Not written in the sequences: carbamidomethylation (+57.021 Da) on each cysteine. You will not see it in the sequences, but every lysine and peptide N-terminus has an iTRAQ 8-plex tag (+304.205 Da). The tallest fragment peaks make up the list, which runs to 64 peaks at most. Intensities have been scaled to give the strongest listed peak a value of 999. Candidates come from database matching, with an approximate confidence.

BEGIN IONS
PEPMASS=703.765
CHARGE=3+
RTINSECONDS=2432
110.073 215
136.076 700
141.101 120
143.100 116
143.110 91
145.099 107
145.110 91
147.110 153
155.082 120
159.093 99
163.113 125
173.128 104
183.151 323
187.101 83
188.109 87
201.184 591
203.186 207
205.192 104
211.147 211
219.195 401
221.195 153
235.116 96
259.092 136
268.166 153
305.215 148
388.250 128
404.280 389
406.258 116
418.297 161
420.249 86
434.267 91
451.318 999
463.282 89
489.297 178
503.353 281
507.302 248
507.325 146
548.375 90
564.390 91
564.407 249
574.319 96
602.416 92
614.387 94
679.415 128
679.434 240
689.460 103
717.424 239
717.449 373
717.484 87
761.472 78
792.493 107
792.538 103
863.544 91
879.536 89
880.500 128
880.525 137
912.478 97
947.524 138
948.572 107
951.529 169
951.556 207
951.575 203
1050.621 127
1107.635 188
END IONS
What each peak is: 451.32: y1, 136.08: imm. Y, 717.45: b4, 564.41: y2, 507.30: b2, 679.43: y3, 951.56: b6, 1107.64: b8, 489.30: b2-H2O, 268.17: int GPL, 305.22: tag ion, 880.50: b5, 388.25: y4-NH3^2, 1050.62: b7, 406.26: b1
Rank 1: TTPIYAVGPLIDIK
Match confidence: 99%
Modified residues: only the fixed ones
Molecular formula: C85[13C]14H165N21[15N]2O26
Calculated mass: 2108.2707 Da
Intensity explained: 36%
Cleavages seen: 10 of 13
Protein: Glycosyltransferase (Ahy_A07g032883, A0A445C7P6)
Protein positions: 236-249
Taxon: Arachis hypogaea
Measured neutral mass: 2108.273 Da
Order taken from the database: P3-I4, P9-I11

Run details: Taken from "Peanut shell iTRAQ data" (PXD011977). This one is from Arachis hypogaea. Protease used: trypsin. What were the spectra measured on? TripleTOF 5600.